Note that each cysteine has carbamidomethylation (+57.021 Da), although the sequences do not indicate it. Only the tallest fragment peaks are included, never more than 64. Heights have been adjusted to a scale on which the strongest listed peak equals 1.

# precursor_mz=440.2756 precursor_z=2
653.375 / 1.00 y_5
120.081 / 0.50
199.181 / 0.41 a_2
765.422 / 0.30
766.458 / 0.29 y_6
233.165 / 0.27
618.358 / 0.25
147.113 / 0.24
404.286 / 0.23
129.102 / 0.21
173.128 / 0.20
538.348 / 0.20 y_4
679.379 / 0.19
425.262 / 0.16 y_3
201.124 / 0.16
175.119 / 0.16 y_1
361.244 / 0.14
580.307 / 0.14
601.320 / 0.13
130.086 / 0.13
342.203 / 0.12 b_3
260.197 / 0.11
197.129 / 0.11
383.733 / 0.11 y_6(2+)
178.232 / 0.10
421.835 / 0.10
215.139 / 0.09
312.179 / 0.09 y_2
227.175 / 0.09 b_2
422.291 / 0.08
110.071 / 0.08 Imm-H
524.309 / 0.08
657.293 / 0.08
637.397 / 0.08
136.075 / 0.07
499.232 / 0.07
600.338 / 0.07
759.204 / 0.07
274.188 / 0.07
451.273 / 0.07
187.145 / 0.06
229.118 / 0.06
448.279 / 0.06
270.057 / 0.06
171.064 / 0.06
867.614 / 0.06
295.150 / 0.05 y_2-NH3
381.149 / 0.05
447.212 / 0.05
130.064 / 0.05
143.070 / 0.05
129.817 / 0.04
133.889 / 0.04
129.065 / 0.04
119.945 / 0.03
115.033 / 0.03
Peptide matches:
1. LLDIIHR (prob. 0.50)
2. LLDILHR (prob. 0.50)
Neutral mass: 878.537 Da

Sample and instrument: Derived from Mus musculus. The sample: strain: MIN6; material: small extracellular vesicles from beta cells. Proteolysis was carried out with trypsin. Spectra from Orbitrap Fusion Lumos, fragmentation method HCD.